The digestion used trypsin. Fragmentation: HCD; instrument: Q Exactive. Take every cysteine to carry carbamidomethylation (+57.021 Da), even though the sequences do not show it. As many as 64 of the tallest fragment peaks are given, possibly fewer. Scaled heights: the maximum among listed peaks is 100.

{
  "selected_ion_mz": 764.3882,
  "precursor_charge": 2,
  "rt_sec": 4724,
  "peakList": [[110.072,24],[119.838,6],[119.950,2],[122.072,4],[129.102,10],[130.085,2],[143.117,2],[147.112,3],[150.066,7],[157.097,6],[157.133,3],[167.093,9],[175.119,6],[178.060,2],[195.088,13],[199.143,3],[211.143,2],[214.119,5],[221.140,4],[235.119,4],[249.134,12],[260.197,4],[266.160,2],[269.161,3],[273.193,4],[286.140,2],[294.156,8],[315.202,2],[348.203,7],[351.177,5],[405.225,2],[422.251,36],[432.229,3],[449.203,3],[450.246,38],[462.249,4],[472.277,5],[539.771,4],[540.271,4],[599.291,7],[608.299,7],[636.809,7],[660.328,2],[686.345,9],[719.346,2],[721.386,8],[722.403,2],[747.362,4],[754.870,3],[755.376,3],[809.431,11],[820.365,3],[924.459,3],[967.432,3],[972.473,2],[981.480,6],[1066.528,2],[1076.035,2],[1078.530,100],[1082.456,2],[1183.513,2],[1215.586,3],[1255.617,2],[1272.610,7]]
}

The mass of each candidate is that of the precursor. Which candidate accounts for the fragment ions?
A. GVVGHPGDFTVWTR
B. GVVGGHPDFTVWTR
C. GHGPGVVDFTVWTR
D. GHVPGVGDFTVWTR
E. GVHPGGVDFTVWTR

Option A, GVVGHPGDFTVWTR. Matches (b and y ions) = 16 for A, 12 for B, 7 for C, 9 for D and 9 for E.

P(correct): 99%
Interpreted peaks:
Imm-H 110.07
a2+ 129.10
b2+ 157.10
internal GH-CO 167.09
y1+ 175.12
internal GH 195.09
internal VV 199.14
internal HP 235.12
internal VGH 294.16
a5+ 422.25
b5+ 450.25
y3+ 462.25
y9++ 539.77
y9++ isotope 540.27
y10-H2O++ 599.29
y10++ 608.30
y11++ 636.81
y12++ 686.35
b8+ 719.35
prec-H2O++ 755.38
y6+ 809.43
y7+ 924.46
y8+ 981.48
b11+ 1066.53
y9+ 1078.53
y10+ 1215.59
y11+ 1272.61